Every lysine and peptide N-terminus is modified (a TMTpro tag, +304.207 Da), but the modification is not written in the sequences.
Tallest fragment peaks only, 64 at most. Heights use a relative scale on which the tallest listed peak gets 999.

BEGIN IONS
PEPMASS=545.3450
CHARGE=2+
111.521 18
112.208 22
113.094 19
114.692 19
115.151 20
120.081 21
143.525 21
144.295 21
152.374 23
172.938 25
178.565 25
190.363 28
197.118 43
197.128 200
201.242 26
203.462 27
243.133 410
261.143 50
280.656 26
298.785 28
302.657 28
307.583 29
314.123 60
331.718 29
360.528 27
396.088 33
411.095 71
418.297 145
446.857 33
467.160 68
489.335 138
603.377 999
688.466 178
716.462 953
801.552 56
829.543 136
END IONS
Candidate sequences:
- LANILEL | 60%
- LANLIEI | 30%
Mass alone cannot separate the I and L versions.
Neutral mass: 1088.675 Da
What each peak is (best match): 243.133 (y2-H2O); 261.143 (y2); 418.297 (b1); 489.335 (b2); 603.377 (b3); 688.466 (a4); 716.462 (b4); 801.552 (a5); 829.543 (b5)

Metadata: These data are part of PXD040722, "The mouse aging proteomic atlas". The origin of the sample is Mus musculus. Recorded for this sample: strain: C57BL/6J; genotype: wild type; mixed in run: ages 6, 15, 24 and 30 months. Protease for the digest: trypsin. The peptides were measured on Orbitrap Fusion Lumos.